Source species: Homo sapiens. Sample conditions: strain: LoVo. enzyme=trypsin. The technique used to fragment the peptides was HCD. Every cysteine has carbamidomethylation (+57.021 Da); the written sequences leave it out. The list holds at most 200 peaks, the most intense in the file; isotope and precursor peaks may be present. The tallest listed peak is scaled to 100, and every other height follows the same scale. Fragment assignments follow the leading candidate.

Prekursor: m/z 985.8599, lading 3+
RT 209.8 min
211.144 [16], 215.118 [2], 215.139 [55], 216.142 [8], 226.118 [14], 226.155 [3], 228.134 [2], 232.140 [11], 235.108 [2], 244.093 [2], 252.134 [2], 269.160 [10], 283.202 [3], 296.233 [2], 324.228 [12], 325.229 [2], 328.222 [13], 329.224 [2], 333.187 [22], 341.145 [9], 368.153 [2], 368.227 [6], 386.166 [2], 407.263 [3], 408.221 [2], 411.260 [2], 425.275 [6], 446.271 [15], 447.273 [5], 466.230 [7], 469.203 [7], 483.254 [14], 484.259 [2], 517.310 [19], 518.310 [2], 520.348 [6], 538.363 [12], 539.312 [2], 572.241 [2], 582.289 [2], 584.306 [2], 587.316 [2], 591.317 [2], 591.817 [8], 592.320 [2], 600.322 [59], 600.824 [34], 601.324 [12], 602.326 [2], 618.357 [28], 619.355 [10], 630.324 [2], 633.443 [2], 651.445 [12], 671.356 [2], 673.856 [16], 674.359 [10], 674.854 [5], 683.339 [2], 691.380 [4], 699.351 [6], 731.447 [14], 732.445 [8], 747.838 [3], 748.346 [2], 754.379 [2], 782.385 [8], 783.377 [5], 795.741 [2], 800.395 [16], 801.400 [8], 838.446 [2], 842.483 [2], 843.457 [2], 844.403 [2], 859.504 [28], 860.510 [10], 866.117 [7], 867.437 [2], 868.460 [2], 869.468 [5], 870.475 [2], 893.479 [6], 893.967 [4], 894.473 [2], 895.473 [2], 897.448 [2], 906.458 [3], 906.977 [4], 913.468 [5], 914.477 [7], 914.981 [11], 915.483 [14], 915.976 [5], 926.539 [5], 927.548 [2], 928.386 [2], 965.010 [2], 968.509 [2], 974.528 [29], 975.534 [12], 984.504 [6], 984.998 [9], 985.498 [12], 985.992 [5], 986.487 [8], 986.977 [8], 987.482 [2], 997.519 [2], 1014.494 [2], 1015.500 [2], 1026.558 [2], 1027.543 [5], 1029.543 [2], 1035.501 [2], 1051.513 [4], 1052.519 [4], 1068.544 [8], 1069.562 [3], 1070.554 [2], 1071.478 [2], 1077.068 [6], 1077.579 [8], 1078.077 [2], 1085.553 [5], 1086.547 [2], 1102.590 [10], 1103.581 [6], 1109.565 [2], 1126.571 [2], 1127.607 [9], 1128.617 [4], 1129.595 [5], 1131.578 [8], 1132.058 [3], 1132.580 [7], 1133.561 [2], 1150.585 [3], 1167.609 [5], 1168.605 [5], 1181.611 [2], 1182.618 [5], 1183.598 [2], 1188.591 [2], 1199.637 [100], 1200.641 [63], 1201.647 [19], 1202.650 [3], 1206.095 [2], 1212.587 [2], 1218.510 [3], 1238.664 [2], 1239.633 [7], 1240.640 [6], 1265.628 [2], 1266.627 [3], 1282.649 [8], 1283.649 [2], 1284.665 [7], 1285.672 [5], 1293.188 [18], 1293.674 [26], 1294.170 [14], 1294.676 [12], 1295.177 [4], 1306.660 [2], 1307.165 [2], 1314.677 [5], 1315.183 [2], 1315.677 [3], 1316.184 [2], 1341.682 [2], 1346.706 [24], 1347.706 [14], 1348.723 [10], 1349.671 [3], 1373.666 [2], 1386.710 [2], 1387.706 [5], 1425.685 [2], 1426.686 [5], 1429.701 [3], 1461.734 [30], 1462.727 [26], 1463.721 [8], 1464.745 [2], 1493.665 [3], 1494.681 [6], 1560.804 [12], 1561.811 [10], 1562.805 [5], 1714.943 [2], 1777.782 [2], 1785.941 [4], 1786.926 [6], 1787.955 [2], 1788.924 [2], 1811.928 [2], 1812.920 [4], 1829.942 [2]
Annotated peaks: 232.140 = y2 +GR, 333.187 = y3 +T, 446.271 = y4 +L, 517.310 = y5 +A, 618.357 = y6 +T, 731.447 = y7 +L, 859.504 = y8 +Q, 974.528 = y9 +D, 1102.590 = y10 +Q, 1199.637 = y11 +P, 600.322 = y11^2, 1346.706 = y12 +F, 673.856 = y12^2, 1461.734 = y13 +D, 1560.804 = y14 +V, 914.981 = y16^2 +PK[Carbamyl], 1314.677 = y23^2, 914.477 = y24^3 +I, 215.139 = b2 +TI, 328.222 = b3 +I, 425.275 = b4 +P, 538.363 = b5 +L, 651.445 = b6 +I, 1026.558 = b9 +SQC, 1127.607 = b10 +T, 842.483 = y8-NH3, 1085.553 = y10-NH3, 1182.618 = y11-NH3, 591.317 = y11-H2O^2, 1811.928 = y16-NH3, 906.458 = y16-NH3^2, 407.263 = b4-H2O, 520.348 = b5-H2O, 211.144 = int(IP), 226.118 = int(PQ), 244.093 = int(QD), 269.160 = int(PK[Carbamyl]), 324.228 = int(IIP), 341.145 = int(PQD), 368.227 = int(PK[Carbamyl]V), 411.260 = int(PLIS), 469.203 = int(PQDQ), 483.254 = int(PK[Carbamyl]VD), 582.289 = int(PQDQL), 630.324 = int(PK[Carbamyl]VDF), 683.339 = int(PQDQLT), 699.351 = int(PLISQC), 216.142 = b2 13C, 325.229 = int(IIP) 13C, 329.224 = b3 13C, 447.273 = y4 13C, 484.259 = int(PK[Carbamyl]VD) 13C, 518.310 = y5 13C, 600.824 = y11^2 13C, 601.324 = y11^2 13C2, 619.355 = y6 13C, 674.359 = y12^2 13C, 674.854 = y12^2 13C2, 732.445 = y7 13C, 860.510 = y8 13C, 915.483 = y16^2 13C, 975.534 = y9 13C, 1086.547 = y10-NH3 13C, 1128.617 = b10 13C, 1200.641 = y11 13C, 1201.647 = y11 13C2, 1202.650 = y11 13C3, 1315.183 = y23^2 13C, 1315.677 = y23^2 13C2, 1316.184 = y23^2 13C3, 1347.706 = y12 13C, 1462.727 = y13 13C, 1463.721 = y13 13C2, 1561.811 = y14 13C, 1562.805 = y14 13C2, 1812.920 = y16-NH3 13C
Best candidate: TIIPLISQCTPK[Carbamyl]VDFPQDQLTALTGR, 0.99
Calculated monoisotopic mass: 2954.5535 Da | Mass error: +1.5 ppm | Bonds covered: 20 of 25 | Taxon: Homo sapiens